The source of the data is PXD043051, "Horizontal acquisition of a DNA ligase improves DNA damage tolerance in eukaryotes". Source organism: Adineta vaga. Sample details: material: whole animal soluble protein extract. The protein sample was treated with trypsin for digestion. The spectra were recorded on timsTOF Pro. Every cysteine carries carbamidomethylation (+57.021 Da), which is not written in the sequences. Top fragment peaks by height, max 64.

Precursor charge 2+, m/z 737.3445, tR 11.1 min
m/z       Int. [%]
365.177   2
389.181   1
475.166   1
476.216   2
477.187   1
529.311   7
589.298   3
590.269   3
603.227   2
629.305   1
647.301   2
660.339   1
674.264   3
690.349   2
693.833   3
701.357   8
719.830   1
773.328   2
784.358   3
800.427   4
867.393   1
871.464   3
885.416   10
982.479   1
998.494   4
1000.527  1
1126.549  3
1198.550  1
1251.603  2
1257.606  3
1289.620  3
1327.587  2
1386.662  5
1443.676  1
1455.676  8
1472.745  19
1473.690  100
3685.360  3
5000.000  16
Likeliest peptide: SEEEQAVGDPEKR
How sure: almost certain, 99%
Chemical formula: C59H96N18O26 | Calculated mass: 1472.6743 Da | Mass error: +0.1 ppm | Share of listed intensity explained: 59% | Bonds covered: 7 of 12 | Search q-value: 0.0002 | Measured neutral mass: 1472.674 Da
Annotation:
1473.690  parent
701.357  y6
529.311  y4
1386.662  y12
800.427  y7
871.464  y8
674.264  b6
693.833  y12++
1257.606  y11
773.328  b7
603.227  b5
629.305  y11++
475.166  b4